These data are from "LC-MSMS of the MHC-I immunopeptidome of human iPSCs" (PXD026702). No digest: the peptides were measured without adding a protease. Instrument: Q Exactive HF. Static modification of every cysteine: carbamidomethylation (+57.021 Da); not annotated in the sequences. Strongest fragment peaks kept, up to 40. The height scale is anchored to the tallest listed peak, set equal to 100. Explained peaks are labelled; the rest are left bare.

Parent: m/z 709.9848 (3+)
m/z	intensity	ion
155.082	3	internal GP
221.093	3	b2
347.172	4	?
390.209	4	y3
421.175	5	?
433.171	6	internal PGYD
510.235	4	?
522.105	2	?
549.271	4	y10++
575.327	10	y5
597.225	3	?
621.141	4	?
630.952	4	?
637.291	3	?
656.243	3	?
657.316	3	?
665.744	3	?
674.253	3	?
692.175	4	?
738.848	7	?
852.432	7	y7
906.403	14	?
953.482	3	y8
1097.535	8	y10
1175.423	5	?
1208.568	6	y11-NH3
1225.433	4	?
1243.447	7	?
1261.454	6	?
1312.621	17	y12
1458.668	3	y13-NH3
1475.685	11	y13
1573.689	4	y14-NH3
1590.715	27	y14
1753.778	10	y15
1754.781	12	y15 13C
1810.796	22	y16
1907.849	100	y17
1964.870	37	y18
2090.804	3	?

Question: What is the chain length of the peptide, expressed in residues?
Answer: The peptide is 19 residues long.

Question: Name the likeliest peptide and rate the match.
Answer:
* YGPGYDYSQGSTNYGKSQR (confidence 99%)

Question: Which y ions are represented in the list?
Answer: y3, y5, y7, y8, y10, y12, y13, y14, y15, y16, y17 and y18.

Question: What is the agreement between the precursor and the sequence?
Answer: Error +1.5 ppm vs. calculated m/z 709.9837.

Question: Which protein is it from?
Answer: Heterogeneous nuclear ribonucleoprotein A/B (HNRNPAB, Q99729), residues 303 to 321.

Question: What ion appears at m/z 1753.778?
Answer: At m/z 1753.778: y15, corresponding to the last 15 residues (YDYSQGSTNYGKSQR), charge 1+.